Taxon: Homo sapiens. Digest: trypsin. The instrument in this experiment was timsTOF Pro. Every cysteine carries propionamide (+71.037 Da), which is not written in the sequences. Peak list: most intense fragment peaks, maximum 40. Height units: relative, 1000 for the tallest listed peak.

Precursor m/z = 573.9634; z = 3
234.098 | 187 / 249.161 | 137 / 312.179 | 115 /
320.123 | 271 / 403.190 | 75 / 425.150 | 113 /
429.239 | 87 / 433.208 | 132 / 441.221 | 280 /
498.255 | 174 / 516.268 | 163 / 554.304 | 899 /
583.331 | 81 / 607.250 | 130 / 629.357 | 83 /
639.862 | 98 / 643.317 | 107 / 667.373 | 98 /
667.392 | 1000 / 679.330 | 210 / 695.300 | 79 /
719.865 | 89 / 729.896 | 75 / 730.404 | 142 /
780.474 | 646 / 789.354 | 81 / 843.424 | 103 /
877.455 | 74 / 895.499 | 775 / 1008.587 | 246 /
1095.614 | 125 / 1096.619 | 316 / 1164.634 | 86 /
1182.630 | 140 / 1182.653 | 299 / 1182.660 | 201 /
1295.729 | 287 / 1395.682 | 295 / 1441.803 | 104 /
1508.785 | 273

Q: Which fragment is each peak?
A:
- 312.179: y2 +HR
- 441.221: y3 +E
- 554.304: y4 +L
- 667.392: y5 +L
- 780.474: y6 +L
- 895.499: y7 +D
- 1008.587: y8 +L
- 1095.614: y9 +S
- 1182.653: y10 +S
- 1295.729: y11 +L
- 729.896: y12^2+ +Y
- 425.150: b3 +SCY
- 1164.634: y10-H2O
- 639.862: y11-NH3^2+
- 607.250: b5-H2O

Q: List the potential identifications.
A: SCYLSSLDLLLEHR (0.99)

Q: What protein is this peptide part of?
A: ADP-ribose glycohydrolase MACROD1 (MACROD1, Q9BQ69), residues 245 to 258.

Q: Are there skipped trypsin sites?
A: It has none.

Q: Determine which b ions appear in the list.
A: b3.